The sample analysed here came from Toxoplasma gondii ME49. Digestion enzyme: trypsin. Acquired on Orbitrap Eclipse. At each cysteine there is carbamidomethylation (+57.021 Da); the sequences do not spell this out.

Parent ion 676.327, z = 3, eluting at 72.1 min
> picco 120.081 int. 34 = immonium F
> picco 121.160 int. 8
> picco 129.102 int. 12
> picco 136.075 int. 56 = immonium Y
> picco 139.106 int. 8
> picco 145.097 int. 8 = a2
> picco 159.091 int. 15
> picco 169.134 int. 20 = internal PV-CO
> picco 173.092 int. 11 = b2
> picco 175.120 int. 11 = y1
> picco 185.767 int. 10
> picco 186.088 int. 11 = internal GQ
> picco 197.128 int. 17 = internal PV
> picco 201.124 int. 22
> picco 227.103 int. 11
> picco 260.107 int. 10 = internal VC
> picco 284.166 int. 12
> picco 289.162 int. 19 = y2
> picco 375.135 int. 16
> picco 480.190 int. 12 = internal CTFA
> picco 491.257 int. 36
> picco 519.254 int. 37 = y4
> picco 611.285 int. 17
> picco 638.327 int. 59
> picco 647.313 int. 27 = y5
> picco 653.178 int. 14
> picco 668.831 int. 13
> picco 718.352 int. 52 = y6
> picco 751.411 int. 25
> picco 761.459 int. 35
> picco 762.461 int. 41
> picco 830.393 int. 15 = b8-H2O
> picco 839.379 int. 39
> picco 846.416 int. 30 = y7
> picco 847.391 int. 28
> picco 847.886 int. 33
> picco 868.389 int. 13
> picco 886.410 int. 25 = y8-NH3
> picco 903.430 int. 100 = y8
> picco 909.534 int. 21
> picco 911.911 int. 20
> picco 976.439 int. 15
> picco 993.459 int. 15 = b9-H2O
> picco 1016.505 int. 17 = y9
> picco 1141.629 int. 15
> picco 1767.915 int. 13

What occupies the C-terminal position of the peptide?
R, arginine.

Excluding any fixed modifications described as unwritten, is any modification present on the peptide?
No, none.

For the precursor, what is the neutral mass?
First m/z − 1.00728, then × 3: 2025.959 Da.

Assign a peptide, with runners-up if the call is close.
ATPVCTFAYLGQAQTENR (very strong)

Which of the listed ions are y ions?
y1, y2, y4, y5, y6, y7, y8 and y9.

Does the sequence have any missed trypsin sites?
No missed sites.

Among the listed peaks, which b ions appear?
b2.